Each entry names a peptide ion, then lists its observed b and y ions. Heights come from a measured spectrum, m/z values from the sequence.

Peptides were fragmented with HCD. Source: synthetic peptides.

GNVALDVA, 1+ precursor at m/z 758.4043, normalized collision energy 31
172.072 27 b2
189.123 7 y2
271.140 90 b3
342.177 100 b4
417.234 8 y4
455.261 52 b5
488.271 6 y5
570.288 47 b6
669.357 47 b7

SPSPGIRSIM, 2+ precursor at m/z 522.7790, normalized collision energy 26
150.058 11 y1
185.092 47 b2
272.124 32 b3
369.177 2 b4
387.221 56 y7 2+
391.711 1 b8 2+
430.737 48 y8 2+
448.253 17 b9 2+
479.263 34 y9 2+
506.276 7 y4
539.282 1 b6
619.360 4 y5
676.381 17 y6
695.383 1 b7
773.434 100 y7
782.416 2 b8
860.466 46 y8
895.500 8 b9
957.519 1 y9

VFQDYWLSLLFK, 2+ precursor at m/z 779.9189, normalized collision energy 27
147.113 10 y1
247.144 66 b2
294.181 45 y2
375.203 20 b3
407.265 29 y3
490.230 11 b4
520.349 26 y4
607.381 80 y5
720.465 57 y6
906.545 100 y7
1069.608 55 y8
1184.635 97 y9
1312.694 68 y10

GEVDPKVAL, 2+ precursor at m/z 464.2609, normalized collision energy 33
132.102 25 y1
187.071 71 b2
203.139 8 y2
264.181 10 y5 2+
286.140 5 b3
302.207 3 y3
401.167 3 b4
430.302 8 y4
527.355 100 y5
626.314 2 b6
642.382 11 y6
725.383 7 b7
741.451 7 y7
796.420 7 b8

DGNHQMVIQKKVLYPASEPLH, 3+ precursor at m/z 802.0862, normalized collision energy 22
156.077 50 y1
640.332 50 b11 2+
689.867 50 b12 2+
746.409 75 b13 2+
750.378 75 y7
827.940 100 b14 2+
1125.091 50 b20 2+
1125.594 50 y10

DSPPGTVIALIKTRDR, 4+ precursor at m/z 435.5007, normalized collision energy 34
175.119 63 y1
203.066 12 b2
290.146 2 y2
301.191 2 y7 3+
324.870 6 y8 3+
338.198 9 y5 2+
362.565 2 y9 3+
394.741 18 y6 2+
451.283 41 y7 2+
480.628 30 y13 3+
486.801 100 y8 2+
512.979 36 y14 3+
543.343 41 y9 2+
555.241 2 b6
592.877 10 y10 2+
596.850 2 b12 2+
643.401 13 y11 2+
671.912 32 y12 2+
720.438 32 y13 2+

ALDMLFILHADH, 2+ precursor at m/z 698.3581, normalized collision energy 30
156.077 17 y1
185.128 25 b2
300.155 100 b3
342.141 15 y3
431.196 18 b4
479.200 37 y4
592.284 32 y5
691.348 15 b6
705.368 26 y6
852.436 54 y7
965.520 27 y8
1211.588 20 y10

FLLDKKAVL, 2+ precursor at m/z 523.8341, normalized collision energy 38
132.102 56 y1
231.170 14 y2
261.160 100 b2
393.758 20 y7 2+
430.302 41 y4
450.300 20 y8 2+
558.397 34 y5
673.424 49 y6
786.508 56 y7
816.498 21 b7

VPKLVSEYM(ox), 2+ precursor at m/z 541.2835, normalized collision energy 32
166.053 100 y1
197.128 7 b2
325.223 8 b3
329.117 59 y2
438.307 26 b4
458.159 2 y3
491.749 24 y8 2+
537.376 16 b5
545.191 13 y4
624.408 6 b6
644.260 3 y5
753.451 25 b7
757.344 3 y6
885.439 11 y7
916.514 24 b8
982.491 24 y8

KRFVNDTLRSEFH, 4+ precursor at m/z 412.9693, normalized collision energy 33
156.077 100 y1
216.640 2 b3 2+
285.203 2 b2
303.145 15 y2
338.164 3 y5 2+
380.709 2 b6 2+
394.706 11 y6 2+
431.233 1 b7 2+
432.272 2 b3
445.230 18 y7 2+
502.743 17 y8 2+
507.592 7 y12 3+
519.220 4 y4
531.340 5 b4
559.765 13 y9 2+
673.862 5 b11 2+
675.321 3 y5
788.405 2 y6
889.453 1 y7

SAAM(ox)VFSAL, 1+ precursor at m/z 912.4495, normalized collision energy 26
230.114 18 b3
377.149 74 b4
476.217 100 b5
623.286 70 b6
710.318 30 b7
781.355 36 b8

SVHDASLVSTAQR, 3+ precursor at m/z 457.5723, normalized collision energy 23
175.119 3 y1
187.108 4 b2
238.135 5 y4 2+
281.651 9 y5 2+
303.178 7 y2
324.167 2 b3
331.185 3 y6 2+
355.677 7 b7 2+
374.215 22 y3
405.211 6 b8 2+
439.194 3 b4
448.727 6 b9 2+
475.262 24 y4
510.231 7 b5
562.294 100 y5
597.263 17 b6
661.363 10 y6
710.347 45 b7
809.415 11 b8
896.447 1 b9

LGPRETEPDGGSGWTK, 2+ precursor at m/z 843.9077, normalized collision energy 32
147.113 42 y1
248.160 95 y2
424.267 11 b4
434.240 21 y3
491.261 21 y4
553.309 5 b5
555.265 11 b11 2+
578.293 16 y5
627.291 11 b13 2+
635.315 11 y6
654.357 11 b6
692.336 63 y7
720.331 11 b14 2+
758.855 11 y14 2+
770.855 16 b15 2+
783.400 100 b7
787.366 11 y15 2+
904.416 47 y9
995.479 100 b9
1052.501 11 b10
1109.522 21 b11
1196.554 16 b12
1253.576 74 b13
1439.655 37 b14
1540.703 11 b15